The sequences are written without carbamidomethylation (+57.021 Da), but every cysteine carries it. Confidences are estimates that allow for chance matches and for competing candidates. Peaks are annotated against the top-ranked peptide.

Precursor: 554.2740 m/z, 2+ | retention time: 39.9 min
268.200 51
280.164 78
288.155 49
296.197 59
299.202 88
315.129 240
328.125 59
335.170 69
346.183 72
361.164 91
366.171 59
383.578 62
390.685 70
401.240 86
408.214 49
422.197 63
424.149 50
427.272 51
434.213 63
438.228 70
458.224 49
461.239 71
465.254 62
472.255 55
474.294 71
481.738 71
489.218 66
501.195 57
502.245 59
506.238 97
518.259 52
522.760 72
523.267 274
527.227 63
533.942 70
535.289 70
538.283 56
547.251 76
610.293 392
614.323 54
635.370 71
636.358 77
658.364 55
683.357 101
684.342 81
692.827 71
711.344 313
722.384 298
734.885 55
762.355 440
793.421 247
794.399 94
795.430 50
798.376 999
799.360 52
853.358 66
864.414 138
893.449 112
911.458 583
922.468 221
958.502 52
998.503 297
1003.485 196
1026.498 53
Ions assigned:
- 315.129: b3
- 722.384: y6
- 793.421: y7
- 922.468: y8
Potential peptides:
1. NAEASALFER | fairly confident
Formula: C47H74N14O17; Mass error: -2.0 ppm; Share of listed intensity explained: 13%; Backbone bonds with an ion: 3 of 9; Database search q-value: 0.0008; Protein: Tetratricopeptide repeat protein (SAMN05444388_102488, A0A1M5JEH5); Location: 38-47; Protein's organism: Flavobacterium johnsoniae; Measured neutral mass: 1106.533 Da

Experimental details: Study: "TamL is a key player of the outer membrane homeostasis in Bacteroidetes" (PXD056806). Species of origin: Flavobacterium johnsoniae. Conditions of this sample: medium: CYE medium. Enzymatic digestion was performed using trypsin. Mass spectrometer used: timsTOF Pro.